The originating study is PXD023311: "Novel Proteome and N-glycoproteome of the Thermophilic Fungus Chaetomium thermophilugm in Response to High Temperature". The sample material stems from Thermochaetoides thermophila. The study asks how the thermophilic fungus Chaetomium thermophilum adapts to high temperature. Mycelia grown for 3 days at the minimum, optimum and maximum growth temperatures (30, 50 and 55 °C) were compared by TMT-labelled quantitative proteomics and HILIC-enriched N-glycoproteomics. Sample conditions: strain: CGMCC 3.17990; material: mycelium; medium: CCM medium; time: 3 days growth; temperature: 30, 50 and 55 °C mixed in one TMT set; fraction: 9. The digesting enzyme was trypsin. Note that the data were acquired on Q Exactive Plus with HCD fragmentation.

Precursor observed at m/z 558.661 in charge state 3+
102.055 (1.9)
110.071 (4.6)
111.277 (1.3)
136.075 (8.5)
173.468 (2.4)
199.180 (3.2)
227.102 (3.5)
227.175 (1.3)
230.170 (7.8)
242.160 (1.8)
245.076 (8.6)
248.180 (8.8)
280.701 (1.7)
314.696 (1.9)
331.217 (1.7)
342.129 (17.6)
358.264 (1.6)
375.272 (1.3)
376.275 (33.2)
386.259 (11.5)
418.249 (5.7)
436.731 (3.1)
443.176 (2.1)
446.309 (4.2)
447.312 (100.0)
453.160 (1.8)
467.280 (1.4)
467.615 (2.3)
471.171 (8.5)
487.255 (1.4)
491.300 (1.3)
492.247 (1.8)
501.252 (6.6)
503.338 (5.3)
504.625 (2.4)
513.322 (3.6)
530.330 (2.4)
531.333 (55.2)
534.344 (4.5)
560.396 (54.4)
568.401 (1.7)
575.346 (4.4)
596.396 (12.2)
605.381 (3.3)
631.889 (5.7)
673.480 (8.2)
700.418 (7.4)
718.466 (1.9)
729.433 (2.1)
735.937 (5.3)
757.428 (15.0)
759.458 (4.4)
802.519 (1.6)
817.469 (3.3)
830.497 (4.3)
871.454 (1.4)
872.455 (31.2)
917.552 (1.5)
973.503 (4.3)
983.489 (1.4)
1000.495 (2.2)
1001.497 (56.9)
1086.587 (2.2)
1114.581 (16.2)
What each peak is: y2+ (447.312) | b7+ (1001.497) | b3+ (531.333) | y3+ (560.396) | y1+ (376.275) | b6+ (872.455) | int(PED) (342.129) | b8+ (1114.581) | b5+ (757.428) | int(ED) (245.076) | int(PEDE) (471.171) | y4+ (673.480) | intact tag (230.170) | b2+ (418.249) | a3+ (503.338) | a7+ (973.503) | b3-H2O+ (513.322) | int(PE) (227.102) | int(LI-CO) (199.180) | a8+ (1086.587) | a5+ (729.433) | imm(E) (102.055) | y3++ (280.701) | b1+ (331.217) | y5+ (802.519) | y1-H2O+ (358.264) | y6+ (917.552) | b7-H2O+ (983.489) | int(LI) (227.175)
Possible sequences: {"[TMT6plex]-TSLPEDELIAK[TMT6plex]": "99%"}
Elemental formula: C69[13C]8H130N14[15N]2O24
Calculated monoisotopic mass: 1672.9653 Da
Matched intensity: 77%
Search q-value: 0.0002
Taxon: Chaetomium thermophilum